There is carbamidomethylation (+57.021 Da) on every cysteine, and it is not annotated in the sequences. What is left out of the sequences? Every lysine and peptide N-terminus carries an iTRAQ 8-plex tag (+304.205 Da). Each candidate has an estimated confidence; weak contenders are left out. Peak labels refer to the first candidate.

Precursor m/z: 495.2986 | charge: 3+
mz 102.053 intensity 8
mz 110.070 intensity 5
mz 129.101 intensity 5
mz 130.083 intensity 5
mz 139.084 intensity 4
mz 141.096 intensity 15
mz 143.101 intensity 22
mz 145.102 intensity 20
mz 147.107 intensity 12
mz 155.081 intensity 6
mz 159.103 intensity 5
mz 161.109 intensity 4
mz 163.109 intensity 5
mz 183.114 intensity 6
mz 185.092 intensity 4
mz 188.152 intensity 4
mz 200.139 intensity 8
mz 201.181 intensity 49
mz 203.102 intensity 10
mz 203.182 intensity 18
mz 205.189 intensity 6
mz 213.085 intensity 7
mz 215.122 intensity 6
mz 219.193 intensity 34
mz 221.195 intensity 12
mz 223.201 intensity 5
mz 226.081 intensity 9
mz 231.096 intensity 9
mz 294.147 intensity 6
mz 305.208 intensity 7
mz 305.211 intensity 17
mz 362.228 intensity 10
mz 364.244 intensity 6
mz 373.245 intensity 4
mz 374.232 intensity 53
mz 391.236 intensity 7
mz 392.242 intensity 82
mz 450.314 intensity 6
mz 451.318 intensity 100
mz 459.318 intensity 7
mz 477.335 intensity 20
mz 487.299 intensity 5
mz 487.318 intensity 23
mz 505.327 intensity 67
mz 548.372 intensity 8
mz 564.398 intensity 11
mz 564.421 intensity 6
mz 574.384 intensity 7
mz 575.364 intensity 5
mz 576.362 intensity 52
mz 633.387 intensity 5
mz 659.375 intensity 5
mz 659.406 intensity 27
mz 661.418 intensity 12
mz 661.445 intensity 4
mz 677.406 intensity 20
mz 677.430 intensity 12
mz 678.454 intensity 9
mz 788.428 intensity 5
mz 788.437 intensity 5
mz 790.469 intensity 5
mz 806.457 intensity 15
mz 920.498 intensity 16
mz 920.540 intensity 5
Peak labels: 451.318 is y1 +K, 564.398 is y2 +L, 678.454 is y3 +N, 392.242 is b1 +S, 505.327 is b2 +L, 576.362 is b3 +A, 677.406 is b4 +T, 806.457 is b5 +E, 920.498 is b6 +N, 661.418 is y3-NH3, 790.469 is y4-NH3, 487.318 is b2-H2O, 659.406 is b4-H2O, 788.437 is b5-H2O, 364.244 is a1, 477.335 is a2, 548.372 is a3, 203.102 is internal-TE-CO, 213.085 is internal-TE-H2O, 231.096 is internal-TE, 102.053 is immonium E, 305.211 is intact tag
Possible sequences:
1. SLATENLK (prob. 0.99)
Modifications: only the fixed ones | Molecular formula: C51[13C]14H114N16[15N]2O20 | Error: -8.6 ppm | Intensity explained: 55% | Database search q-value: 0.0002 | Precursor neutral mass: 1482.874 Da | Order taken from the database: none

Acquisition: Sample from Arachis hypogaea. Recorded for this sample: run type: fraction series; material: shell; extract: high-pH reversed-phase peptide fraction; itraq channels: mixed treatment conditions. Digest: trypsin. The instrument used was TripleTOF 5600.